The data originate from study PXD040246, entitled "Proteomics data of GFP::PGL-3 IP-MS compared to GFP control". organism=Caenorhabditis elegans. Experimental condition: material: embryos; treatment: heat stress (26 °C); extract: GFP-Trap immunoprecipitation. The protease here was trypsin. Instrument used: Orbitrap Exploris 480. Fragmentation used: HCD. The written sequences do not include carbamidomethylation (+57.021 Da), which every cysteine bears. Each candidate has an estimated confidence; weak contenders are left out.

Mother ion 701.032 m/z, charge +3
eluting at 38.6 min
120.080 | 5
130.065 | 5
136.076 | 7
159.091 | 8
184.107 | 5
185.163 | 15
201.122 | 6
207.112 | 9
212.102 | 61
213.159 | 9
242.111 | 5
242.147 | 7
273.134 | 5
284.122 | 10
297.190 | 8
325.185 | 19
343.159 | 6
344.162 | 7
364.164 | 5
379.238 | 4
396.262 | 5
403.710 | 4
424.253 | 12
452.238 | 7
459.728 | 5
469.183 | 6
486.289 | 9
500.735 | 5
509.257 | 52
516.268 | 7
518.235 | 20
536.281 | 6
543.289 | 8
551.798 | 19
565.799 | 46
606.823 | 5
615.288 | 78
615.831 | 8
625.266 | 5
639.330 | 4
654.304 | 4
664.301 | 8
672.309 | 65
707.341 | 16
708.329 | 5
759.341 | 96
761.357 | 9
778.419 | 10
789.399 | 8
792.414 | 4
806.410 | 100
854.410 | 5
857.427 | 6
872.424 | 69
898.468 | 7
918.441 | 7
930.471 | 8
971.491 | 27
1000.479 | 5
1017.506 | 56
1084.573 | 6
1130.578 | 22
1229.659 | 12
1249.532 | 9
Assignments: 364.164 y3 +CGK, 518.235 y5 +PG, 615.288 y6 +P, 672.309 y7 +G, 759.341 y8 +S, 872.424 y9 +L, 971.491 y10 +V, 1084.573 y11 +I, 213.159 b2 +VI, 536.281 b5 +GHE, 707.341 b7 +GN, 806.410 b8 +V, 403.710 b8^2+, 452.238 b9^2+ +P, 1017.506 b10 +N, 509.257 b10^2+, 1130.578 b11 +I, 565.799 b11^2+, 1229.659 b12 +V, 854.410 y9-18, 639.330 y13-18^2+, 1000.479 b10-17, 606.823 b12-17^2+, 185.163 a2, 778.419 a8, 184.107 internal-PN-28, 201.122 internal-LS, 212.102 internal-PN, 242.111 internal-SGP, 325.185 internal-PNI, 424.253 internal-VPNI, 469.183 internal-PPGCG
Putative peptide: VIGHEGNVPNIVLSGPPGCGK 0.99
Elemental formula: C91H149N27O28S
Theoretical neutral mass: 2100.0786 Da
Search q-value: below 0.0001
Protein: Replication factor C subunit 2 (rfc-2, O44175)
Protein positions: 36-56
Order not shown by the fragments: V1-I2, G3-E5, G6-N7, P17-G18, C19-K21